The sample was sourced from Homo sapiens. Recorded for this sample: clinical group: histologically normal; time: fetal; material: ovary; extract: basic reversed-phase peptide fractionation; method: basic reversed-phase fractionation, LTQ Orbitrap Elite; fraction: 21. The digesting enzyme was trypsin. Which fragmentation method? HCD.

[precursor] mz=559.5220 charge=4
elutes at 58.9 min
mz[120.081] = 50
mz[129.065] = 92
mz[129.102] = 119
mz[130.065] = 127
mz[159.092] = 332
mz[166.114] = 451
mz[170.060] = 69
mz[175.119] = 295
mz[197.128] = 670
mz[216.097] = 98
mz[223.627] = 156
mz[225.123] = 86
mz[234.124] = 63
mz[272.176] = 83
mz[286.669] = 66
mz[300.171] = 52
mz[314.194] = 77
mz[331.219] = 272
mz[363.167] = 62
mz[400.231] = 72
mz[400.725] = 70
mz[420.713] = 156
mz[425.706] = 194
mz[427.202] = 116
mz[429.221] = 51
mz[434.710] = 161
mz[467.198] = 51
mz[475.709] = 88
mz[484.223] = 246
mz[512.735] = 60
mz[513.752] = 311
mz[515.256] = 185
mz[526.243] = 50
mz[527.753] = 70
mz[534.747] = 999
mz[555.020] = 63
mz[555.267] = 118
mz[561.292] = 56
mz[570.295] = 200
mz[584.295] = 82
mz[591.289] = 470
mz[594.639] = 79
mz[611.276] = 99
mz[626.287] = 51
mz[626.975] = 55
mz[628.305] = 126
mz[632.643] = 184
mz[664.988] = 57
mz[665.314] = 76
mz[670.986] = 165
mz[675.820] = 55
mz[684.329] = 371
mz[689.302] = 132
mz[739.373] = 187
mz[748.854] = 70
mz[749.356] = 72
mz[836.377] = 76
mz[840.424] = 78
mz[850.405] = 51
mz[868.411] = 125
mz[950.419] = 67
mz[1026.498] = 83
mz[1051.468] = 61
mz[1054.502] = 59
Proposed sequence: (pyro)-QIDDRKEWLTNFMEDRR - 99%
Calculated mass: 2234.0539 Da
Explained intensity: 80%
Bonds covered: 12 of 16
Protein: DNA topoisomerase 2-alpha (TOP2A, P11388)
Position in protein: 657-673
Ion assignments: y_1 = 175.119, y_2 = 331.219, y_2²⁺ = 166.114, y_3²⁺ = 223.627, y_6²⁺ = 427.202, y_7²⁺ = 484.223, y_8²⁺ = 534.747, y_9²⁺ = 591.289, y_10²⁺ = 684.329, y_11²⁺ = 748.854, y_14³⁺ = 632.643, y_15³⁺ = 670.986, b_2 = 225.123, b_5 = 611.276, b_6 = 739.373, b_7 = 868.411, b_7²⁺ = 434.710, b_8 = 1054.502, b_8²⁺ = 527.753, b_9²⁺ = 584.295, y_2-NH3 = 314.194, y_3-NH3 = 429.221, y_5-NH3 = 689.302, y_6-NH3 = 836.377, y_7-NH3 = 950.419, y_7-NH3²⁺ = 475.709, y_8-NH3 = 1051.468, y_10-NH3²⁺ = 675.820, b_7-H2O = 850.405, b_7-H2O²⁺ = 425.706, a_2 = 197.128, a_7 = 840.424, a_8 = 1026.498, precursor-H2O⁴⁺ = 555.020, precursor-NH3⁴⁺ = 555.267, internal TN = 216.097, internal WL-CO = 272.176, internal WL = 300.171, internal TNF = 363.167, internal DRK = 400.231, internal DDRK = 515.256, immonium F = 120.081, immonium W = 159.092, y_11²⁺+i = 749.356